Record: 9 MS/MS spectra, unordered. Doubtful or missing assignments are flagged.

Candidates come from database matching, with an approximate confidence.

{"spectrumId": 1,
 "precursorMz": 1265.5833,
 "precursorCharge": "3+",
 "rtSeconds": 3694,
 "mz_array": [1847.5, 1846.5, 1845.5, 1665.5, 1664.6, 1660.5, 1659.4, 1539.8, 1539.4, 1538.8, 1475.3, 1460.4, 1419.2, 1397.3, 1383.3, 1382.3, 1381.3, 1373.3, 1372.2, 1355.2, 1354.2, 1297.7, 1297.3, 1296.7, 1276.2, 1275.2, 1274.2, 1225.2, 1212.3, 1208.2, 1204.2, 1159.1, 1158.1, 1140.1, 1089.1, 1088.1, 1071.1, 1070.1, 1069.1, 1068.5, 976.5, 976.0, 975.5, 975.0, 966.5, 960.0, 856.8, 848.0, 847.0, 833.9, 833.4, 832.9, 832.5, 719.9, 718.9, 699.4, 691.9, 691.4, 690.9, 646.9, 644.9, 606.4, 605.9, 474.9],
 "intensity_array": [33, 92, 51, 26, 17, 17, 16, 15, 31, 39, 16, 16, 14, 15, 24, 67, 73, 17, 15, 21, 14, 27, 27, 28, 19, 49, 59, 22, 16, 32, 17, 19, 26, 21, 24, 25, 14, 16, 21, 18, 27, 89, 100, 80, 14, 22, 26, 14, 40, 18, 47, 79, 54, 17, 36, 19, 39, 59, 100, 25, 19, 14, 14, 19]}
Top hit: [TMT6plex]-GDP[Oxidation]GFP[Oxidation]GAQGEP[Oxidation]GSQGEP[Oxidation]GDP[Oxidation]GLP[Oxidation]GPPGLSIGDGDQR - 20% / [TMT6plex]-GDP[Oxidation]GFP[Oxidation]GAQGEP[Oxidation]GSQGEP[Oxidation]GDP[Oxidation]GLPGPP[Oxidation]GLSIGDGDQR - 10%
Localization is not certain.
Annotated peaks under the best match: 474.9 -> y4, 646.9 -> y6, 847.0 -> y8, 605.9 -> y12^2, 1381.3 -> y14, 1664.6 -> y17, 832.9 -> y17^2, 975.5 -> y20^2, 1068.5 -> y22^2, 1204.2 -> y25^2, 1354.2 -> y28^2, 1538.8 -> y32^2, 718.9 -> b5, 1088.1 -> b9, 1274.2 -> b11, 1659.4 -> b15, 1845.5 -> b17, 1660.5 -> b33^2, 960.0 -> b8 or y9, 719.9 -> b5 M+1, 848.0 -> y8 M+1, 1275.2 -> b11 M+1, 1382.3 -> y14 M+1

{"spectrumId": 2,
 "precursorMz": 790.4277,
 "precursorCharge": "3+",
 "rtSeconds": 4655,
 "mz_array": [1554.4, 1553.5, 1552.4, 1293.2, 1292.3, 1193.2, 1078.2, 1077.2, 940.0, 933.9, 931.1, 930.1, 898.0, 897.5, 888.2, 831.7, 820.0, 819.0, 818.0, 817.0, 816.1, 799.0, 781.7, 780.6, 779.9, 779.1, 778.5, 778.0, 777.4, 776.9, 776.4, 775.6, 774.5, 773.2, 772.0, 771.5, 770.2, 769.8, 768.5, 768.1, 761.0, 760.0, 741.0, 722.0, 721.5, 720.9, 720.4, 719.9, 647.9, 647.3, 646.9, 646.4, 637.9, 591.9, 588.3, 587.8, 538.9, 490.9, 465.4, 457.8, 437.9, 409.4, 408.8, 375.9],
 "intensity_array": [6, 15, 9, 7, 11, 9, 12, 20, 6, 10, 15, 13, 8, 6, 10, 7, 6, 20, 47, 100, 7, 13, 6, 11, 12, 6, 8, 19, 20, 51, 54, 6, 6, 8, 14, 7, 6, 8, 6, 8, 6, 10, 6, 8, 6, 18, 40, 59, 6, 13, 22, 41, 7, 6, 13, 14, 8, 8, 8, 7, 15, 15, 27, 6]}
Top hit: [TMT6plex]-AQ[Deamidated]GFTEDTIVFLPQTDK[TMT6plex] - 65% / [TMT6plex]-AQGFTEDTIVFLPQ[Deamidated]TDK[TMT6plex] - 20%
Localization is not certain.
Annotated peaks under the best match: 375.9 -> y1, 490.9 -> y2, 591.9 -> y3, 817.0 -> y5, 408.8 -> y5^2, 930.1 -> y6, 465.4 -> y6^2, 1077.2 -> y7, 538.9 -> y7^2, 1193.2 -> b9, 1292.3 -> b10, 646.4 -> b10^2, 720.4 -> b11^2, 1552.4 -> b12, 776.4 -> b12^2, 799.0 -> y5-H2O, 816.1 -> b13-H2O^2, 818.0 -> y5 M+1, 1078.2 -> y7 M+1, 1293.2 -> b10 M+1

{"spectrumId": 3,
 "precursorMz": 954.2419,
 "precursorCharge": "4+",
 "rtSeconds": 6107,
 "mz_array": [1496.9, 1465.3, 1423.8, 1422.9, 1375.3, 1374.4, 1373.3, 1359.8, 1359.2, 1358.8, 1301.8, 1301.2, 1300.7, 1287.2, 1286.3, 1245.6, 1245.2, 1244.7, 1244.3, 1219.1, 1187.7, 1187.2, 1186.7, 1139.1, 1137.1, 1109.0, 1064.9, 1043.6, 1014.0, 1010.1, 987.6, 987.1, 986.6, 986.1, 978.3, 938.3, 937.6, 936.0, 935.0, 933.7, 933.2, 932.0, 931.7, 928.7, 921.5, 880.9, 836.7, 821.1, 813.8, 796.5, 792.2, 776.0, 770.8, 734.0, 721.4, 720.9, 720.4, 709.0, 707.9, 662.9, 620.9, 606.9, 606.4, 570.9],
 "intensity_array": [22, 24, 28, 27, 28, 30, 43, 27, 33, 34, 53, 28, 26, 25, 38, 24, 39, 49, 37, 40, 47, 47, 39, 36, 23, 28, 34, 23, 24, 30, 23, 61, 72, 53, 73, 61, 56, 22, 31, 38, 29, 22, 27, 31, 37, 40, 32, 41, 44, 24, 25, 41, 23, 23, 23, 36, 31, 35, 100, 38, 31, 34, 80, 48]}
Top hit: [TMT6plex]-VIEHIM[Oxidation]EDLDTNADK[TMT6plex]QLSFEEFIMLMAR with an M+1 precursor - 98%
Annotated peaks: 620.9 -> y5, 734.0 -> y6, 1010.1 -> y8, 1286.3 -> y10, 1373.3 -> y11, 986.6 -> y14^2, 1043.6 -> y15^2, 1187.2 -> y18^2, 1244.7 -> y19^2, 1301.2 -> y20^2, 1358.8 -> y21^2, 1422.9 -> y22^2, 1496.9 -> y23^2, 570.9 -> b3, 821.1 -> b5, 921.5 -> b14^2, 935.0 -> b20^3, 1287.2 -> y10 M+1, 1374.4 -> y11 M+1

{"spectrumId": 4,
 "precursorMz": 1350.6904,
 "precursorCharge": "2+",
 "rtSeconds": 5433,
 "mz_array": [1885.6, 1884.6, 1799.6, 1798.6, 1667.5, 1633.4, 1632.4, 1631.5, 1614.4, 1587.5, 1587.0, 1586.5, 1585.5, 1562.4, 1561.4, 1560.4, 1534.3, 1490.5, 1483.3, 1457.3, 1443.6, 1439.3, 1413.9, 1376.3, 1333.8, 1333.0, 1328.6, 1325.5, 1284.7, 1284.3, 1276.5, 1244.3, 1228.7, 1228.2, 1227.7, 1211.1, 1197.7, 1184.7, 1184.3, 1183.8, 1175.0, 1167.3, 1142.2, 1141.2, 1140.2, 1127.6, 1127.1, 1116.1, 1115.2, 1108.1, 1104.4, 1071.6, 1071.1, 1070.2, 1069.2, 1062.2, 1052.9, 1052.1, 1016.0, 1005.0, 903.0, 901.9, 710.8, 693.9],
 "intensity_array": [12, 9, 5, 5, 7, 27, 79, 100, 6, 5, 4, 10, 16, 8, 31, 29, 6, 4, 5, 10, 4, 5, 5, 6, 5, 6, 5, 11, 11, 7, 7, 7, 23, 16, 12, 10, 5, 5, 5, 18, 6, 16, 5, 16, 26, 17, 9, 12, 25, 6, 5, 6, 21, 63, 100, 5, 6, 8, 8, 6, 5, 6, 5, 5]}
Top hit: [TMT6plex]-NVSTGDVNVEMNAAPGVDLTQLLN - 75%
Annotated peaks: 1069.2 -> y10, 1140.2 -> y11, 1325.5 -> y13, 1585.5 -> y15, 1798.6 -> y17, 1016.0 -> b8, 1115.2 -> b9, 1244.3 -> b10, 1560.4 -> b13, 1631.5 -> b14, 1884.6 -> b17, 1052.1 -> y10-NH3, 1439.3 -> y14-NH3, 1667.5 -> y16-NH3, 1614.4 -> b14-NH3, 1052.9 -> y10-NH3 M+1, 1070.2 -> y10 M+1, 1116.1 -> b9 M+1, 1141.2 -> y11 M+1, 1561.4 -> b13 M+1, 1586.5 -> y15 M+1, 1632.4 -> b14 M+1, 1799.6 -> y17 M+1, 1885.6 -> b17 M+1

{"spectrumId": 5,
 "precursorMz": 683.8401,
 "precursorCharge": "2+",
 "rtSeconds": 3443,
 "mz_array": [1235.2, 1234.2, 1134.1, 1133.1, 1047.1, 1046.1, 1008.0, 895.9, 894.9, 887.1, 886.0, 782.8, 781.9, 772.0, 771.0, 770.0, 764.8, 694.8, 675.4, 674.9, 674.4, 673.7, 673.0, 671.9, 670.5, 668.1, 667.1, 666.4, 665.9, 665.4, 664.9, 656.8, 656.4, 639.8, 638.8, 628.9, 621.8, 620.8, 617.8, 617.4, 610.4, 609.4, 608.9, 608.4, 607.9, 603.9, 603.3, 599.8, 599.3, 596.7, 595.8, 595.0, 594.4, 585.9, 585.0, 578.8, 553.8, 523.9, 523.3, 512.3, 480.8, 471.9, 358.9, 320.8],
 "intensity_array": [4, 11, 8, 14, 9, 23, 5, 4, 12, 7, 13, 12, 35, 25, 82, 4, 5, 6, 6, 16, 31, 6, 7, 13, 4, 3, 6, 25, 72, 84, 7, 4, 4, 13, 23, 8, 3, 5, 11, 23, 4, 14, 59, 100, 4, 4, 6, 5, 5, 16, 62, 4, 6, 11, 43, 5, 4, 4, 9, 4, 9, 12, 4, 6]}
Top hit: [TMT6plex]-EILSVDC[Carbamidomethyl]STN - 99%
Annotated peaks: 320.8 -> y3, 480.8 -> y4, 595.8 -> y5, 694.8 -> y6, 781.9 -> y7, 894.9 -> y8, 1008.0 -> y9, 358.9 -> b1, 471.9 -> b2, 585.0 -> b3, 671.9 -> b4, 771.0 -> b5, 886.0 -> b6, 1046.1 -> b7, 1133.1 -> b8, 1234.2 -> b9, 578.8 -> y5-NH3, 764.8 -> y7-NH3, 674.4 -> precursor-H2O^2, 585.9 -> b3 M+1, 596.7 -> y5 M+1, 673.0 -> b4 M+1, 772.0 -> b5 M+1, 782.8 -> y7 M+1, 887.1 -> b6 M+1, 895.9 -> y8 M+1, 1047.1 -> b7 M+1, 1134.1 -> b8 M+1, 1235.2 -> b9 M+1

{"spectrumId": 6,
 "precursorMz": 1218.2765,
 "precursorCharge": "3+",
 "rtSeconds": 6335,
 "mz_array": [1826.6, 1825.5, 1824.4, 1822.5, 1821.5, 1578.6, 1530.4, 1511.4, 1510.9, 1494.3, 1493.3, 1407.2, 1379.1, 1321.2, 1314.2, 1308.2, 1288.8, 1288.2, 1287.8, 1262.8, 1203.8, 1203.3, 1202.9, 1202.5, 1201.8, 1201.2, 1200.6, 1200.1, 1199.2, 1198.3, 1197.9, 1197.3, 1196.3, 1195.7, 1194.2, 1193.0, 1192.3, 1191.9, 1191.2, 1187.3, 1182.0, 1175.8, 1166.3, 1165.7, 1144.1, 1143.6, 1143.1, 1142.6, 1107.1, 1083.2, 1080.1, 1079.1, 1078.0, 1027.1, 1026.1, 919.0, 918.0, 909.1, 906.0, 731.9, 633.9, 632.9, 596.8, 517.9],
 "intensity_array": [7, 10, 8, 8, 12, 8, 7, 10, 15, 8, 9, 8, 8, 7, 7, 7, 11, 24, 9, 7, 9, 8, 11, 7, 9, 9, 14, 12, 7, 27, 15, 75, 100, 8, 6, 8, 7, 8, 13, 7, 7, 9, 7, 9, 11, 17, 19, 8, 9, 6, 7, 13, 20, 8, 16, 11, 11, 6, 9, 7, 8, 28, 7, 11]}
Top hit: [TMT6plex]-ILVQDDLGLPN[Deamidated]GLTFDAFSSQLC[Carbamidomethyl]WVDAGTNR - 60% / [TMT6plex]-ILVQDDLGLPNGLTFDAFSSQ[Deamidated]LC[Carbamidomethyl]WVDAGTNR - 25%
Localization is not certain.
Annotated peaks under the best match: 517.9 -> y5, 632.9 -> y6, 731.9 -> y7, 918.0 -> y8, 1078.0 -> y9, 1191.2 -> y10, 1493.3 -> y13, 1314.2 -> y24^2, 1026.1 -> b7, 1083.2 -> b8, 1196.3 -> b9, 1578.6 -> b13, 1288.2 -> b22^2, 1510.9 -> b25^2, 633.9 -> y6 M+1, 1027.1 -> b7 M+1, 1079.1 -> y9 M+1, 1197.3 -> b9 M+1, 1494.3 -> y13 M+1

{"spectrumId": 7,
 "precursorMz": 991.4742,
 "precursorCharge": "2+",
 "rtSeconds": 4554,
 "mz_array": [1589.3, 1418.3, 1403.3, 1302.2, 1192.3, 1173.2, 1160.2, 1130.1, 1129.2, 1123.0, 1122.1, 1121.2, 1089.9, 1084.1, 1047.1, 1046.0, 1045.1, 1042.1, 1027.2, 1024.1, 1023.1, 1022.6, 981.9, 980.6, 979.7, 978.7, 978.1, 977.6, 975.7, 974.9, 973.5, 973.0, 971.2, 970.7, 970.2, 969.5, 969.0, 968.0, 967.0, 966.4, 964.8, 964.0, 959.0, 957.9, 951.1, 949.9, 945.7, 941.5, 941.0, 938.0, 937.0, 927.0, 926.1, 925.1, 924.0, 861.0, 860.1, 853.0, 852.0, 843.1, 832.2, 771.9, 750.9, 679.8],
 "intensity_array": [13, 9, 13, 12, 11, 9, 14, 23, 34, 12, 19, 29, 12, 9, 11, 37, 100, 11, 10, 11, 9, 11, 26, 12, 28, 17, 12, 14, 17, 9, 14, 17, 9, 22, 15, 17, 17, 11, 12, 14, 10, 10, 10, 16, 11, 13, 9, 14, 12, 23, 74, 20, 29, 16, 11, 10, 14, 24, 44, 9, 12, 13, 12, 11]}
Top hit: [TMT6plex]-YWTAAN[Deamidated]SWGPAWGER - 98%
Annotated peaks: none made

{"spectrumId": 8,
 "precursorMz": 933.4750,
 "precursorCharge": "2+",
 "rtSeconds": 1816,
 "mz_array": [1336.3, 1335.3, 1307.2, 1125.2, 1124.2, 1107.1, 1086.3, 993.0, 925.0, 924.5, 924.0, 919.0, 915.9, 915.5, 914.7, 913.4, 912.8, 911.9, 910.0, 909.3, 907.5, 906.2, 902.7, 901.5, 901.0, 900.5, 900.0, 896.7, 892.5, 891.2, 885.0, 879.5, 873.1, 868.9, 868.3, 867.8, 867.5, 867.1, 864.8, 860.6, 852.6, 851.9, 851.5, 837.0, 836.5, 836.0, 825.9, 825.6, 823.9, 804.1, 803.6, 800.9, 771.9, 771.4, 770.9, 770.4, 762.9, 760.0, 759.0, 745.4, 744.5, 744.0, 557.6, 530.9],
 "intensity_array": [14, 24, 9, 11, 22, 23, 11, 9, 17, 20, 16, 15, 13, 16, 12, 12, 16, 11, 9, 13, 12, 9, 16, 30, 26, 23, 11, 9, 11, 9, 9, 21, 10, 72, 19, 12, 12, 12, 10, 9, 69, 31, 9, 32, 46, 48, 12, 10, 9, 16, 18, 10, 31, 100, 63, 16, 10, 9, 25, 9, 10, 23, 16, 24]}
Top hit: unknown

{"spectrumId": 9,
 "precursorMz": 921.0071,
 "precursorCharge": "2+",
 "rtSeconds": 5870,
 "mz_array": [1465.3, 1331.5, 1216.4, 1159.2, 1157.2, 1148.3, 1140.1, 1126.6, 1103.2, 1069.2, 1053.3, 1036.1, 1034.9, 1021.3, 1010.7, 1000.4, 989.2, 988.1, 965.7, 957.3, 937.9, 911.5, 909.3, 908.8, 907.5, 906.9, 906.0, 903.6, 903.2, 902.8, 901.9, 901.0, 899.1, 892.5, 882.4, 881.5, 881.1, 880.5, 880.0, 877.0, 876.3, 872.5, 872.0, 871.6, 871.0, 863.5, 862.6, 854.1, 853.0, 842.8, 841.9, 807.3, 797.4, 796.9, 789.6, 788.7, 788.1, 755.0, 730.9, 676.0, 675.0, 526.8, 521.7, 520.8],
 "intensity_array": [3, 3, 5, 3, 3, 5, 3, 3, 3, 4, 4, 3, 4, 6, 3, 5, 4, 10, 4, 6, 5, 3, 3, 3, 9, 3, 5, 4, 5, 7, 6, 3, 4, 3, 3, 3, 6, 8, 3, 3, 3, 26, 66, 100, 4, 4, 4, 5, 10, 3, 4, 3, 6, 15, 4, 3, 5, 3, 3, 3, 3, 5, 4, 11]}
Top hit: [TMT6plex]-S[Phospho]LDLDSIIAEVK[TMT6plex] - 95%
Annotated peaks: 675.0 -> y4, 788.1 -> y5, 988.1 -> y7, 1103.2 -> y8, 1216.4 -> y9, 1331.5 -> y10, 853.0 -> b5, 1053.3 -> b7, 1465.3 -> b11, 526.8 -> b3-H3PO4, 755.0 -> b5-H3PO4, 1148.3 -> b8-H2O, 871.6 -> precursor-H3PO4^2, 854.1 -> b5 M+1, 989.2 -> y7 M+1

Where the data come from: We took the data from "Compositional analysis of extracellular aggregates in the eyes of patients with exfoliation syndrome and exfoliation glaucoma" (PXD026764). The sample under study is from Homo sapiens. Proteins were digested with trypsin. Data were collected with CID fragmentation on Orbitrap Fusion. MS2 resolution: low (0.5 m/z tolerance).